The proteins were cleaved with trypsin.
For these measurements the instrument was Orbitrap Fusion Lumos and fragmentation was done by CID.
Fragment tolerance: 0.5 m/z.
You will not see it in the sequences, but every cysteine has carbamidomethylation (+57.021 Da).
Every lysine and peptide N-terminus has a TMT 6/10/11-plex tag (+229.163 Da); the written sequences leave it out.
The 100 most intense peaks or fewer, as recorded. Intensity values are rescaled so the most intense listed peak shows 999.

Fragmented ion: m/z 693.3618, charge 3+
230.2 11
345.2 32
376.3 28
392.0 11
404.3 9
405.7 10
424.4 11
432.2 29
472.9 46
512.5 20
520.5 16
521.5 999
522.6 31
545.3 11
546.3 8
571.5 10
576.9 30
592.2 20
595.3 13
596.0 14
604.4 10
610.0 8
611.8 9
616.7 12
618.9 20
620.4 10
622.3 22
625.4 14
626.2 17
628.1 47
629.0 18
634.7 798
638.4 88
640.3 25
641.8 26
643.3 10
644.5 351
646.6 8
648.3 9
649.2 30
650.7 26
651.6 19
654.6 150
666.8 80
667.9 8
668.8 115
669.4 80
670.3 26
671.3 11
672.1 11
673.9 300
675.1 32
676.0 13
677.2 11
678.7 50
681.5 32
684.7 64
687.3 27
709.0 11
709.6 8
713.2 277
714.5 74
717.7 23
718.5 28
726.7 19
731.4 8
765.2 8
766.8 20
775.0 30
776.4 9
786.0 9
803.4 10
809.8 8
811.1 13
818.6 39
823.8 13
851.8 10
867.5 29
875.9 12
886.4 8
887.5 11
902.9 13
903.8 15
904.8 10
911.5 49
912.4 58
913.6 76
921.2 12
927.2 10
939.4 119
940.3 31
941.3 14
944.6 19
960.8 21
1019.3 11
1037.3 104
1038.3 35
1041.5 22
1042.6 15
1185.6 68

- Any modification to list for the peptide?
  Yes. Modification entry: phosphorylation on S5.

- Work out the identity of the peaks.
  376.3 → y1 +K
1041.5 → y5
521.5 → y5 2+
634.7 → y7 2+ +PE
867.5 → y11 2+
345.2 → b1 +D
432.2 → b2 +S
644.5 → b4 +PD
1037.3 → b7 +S[Phospho]PE
668.8 → y8-H3PO4 2+
775.0 → y10-H3PO4 2+
818.6 → y11-H3PO4 2+
713.2 → b5-H3PO4
939.4 → b7-H3PO4
940.3 → b7-H3PO4 M+1
1038.3 → b7 M+1
1042.6 → y5 M+1

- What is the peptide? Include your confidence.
    DSPDS[Phospho]PEPPNKK [99%]

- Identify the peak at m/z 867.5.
  m/z 867.5 is y11 2+: the last 11 residues (SPDSPEPPNKK), charge 2+.

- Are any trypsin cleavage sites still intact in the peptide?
  Yes; the enzyme missed 1, after K11.